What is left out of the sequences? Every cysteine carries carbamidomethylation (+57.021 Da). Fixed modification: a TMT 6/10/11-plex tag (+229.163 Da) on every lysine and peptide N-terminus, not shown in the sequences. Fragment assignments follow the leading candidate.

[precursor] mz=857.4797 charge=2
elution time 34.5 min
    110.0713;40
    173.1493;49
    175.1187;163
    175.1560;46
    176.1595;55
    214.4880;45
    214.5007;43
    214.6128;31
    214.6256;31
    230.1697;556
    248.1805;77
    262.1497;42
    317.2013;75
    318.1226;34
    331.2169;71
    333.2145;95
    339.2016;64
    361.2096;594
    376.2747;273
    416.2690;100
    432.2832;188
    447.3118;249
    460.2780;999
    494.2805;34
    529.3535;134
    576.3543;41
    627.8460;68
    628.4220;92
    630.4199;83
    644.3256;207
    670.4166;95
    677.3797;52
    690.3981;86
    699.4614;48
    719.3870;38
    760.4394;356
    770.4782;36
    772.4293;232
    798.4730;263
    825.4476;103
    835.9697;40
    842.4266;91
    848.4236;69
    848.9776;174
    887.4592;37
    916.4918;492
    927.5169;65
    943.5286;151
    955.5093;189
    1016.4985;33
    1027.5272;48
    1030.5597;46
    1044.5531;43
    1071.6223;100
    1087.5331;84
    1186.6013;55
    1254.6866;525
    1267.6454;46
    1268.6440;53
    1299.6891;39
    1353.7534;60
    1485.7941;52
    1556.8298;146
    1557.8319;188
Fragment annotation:
376.27 → y1
447.31 → y2
576.35 → y3
690.40 → y4
916.49 → y6
1044.55 → y7
1254.69 → y9
627.85 → y9++
1353.75 → y10
677.38 → y10++
361.21 → b1
460.28 → b2
670.42 → b4
798.47 → b5
1267.65 → b9
1027.53 → y7-NH3
333.21 → a1
432.28 → a2
770.48 → a5
339.20 → internal-PLQ
230.17 → whole tag
1268.64 → b9 M+1
Possible sequences: {"MVPLQPENEAK": 0.90}
Modifications: only the fixed ones
Formula: C70[13C]8H130N16[15N]2O22S
Mass error: -5.2 ppm
Intensity explained: 57%
Bonds covered: 8 of 10
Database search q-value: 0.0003
From protein: 4-hydroxy-tetrahydrodipicolinate synthase (dapA, A0A6P1ZDE2)
Residues: 271-281
Organism: Oceanidesulfovibrio marinus
Termini: one end was not made by the enzyme
Order not shown by the fragments: P3-L4, P6-E7

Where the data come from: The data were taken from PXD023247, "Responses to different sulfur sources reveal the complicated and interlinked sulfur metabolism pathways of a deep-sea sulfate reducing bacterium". The biological source of the sample is Oceanidesulfovibrio marinus. Recorded for this sample: run type: fraction series; strain: CS1; material: cells. The peptides come from proteins digested with trypsin. Which instrument and fragmentation? Q Exactive Plus and HCD.